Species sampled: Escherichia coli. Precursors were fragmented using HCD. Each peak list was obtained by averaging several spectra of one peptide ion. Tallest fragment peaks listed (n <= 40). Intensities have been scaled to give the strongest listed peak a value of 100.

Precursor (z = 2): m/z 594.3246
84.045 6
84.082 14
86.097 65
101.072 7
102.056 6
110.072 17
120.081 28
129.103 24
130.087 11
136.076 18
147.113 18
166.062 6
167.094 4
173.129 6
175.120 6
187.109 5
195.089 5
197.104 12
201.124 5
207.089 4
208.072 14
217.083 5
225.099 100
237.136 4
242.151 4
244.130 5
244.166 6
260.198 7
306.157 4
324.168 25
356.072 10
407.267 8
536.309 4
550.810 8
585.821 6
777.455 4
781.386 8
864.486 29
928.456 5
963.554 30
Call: SHVSLQEFLK
Estimated confidence: very high, 99%
Modifications: none | Chemical formula: C54H86N14O16 | Order taken from the database: L5-Q6
Assignments: 84.045 Imm-E-H2O | 84.082 Imm-K-NH3 | 86.097 Imm-L/I | 101.072 Imm-Q | 102.056 Imm-E | 110.072 Imm-H | 120.081 Imm-F | 129.103 y1-H2O | 130.087 y1-NH3 | 147.113 y1 | 173.129 int SL-CO | 187.109 int VS | 197.104 a2 | 201.124 int SL | 207.089 b2-H2O | 225.099 b2 | 237.136 int HV | 242.151 int LQ | 260.198 y2 | 306.157 b3-H2O | 324.168 b3 | 407.267 y3 | 536.309 y4 | 550.810 y9^2 | 777.455 y6 | 781.386 b7 | 864.486 y7 | 928.456 b8 | 963.554 y8